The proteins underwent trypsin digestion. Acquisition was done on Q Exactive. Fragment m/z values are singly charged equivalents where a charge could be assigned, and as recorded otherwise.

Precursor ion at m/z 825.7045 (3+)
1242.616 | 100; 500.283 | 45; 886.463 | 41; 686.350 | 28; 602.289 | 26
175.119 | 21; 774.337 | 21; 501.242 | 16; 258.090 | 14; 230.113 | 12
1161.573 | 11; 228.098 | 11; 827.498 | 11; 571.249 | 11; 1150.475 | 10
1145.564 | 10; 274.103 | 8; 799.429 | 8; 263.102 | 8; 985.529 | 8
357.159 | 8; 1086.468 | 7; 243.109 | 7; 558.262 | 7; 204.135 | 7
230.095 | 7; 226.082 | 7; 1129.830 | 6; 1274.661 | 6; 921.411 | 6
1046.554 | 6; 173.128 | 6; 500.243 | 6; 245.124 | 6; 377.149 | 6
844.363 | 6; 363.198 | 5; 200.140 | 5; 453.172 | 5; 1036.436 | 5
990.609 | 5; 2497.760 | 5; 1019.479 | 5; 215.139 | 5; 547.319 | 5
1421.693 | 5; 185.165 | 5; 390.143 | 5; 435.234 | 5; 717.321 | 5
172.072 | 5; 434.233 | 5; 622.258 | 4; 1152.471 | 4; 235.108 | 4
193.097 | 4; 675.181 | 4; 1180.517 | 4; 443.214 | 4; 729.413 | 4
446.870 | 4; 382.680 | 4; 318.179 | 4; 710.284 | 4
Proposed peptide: (+26)-SNQNTC(cam)INQM(ox)PC(cam)VSLGEPVER [likely, 75%]
Peak labels:
| m/z | ion |
|---|---|
| 175.12 | y1 |
| 500.28 | y4 |
| 686.35 | y6 |
| 799.43 | y7 |
| 886.46 | y8 |
| 985.53 | y9 |
| 1145.56 | y10 |
| 1242.62 | y11 |
| 228.10 | b2 |
| 571.25 | b5 |
| 844.36 | b7 |
| 1086.47 | b9 |
| 453.17 | b4-NH3 |
| 230.10 | internal-PC(cam)-CO |
| 243.11 | internal-NQ |
| 258.09 | internal-PC(cam) |
| 357.16 | internal-PC(cam)V |
| 390.14 | internal-NQM(ox) |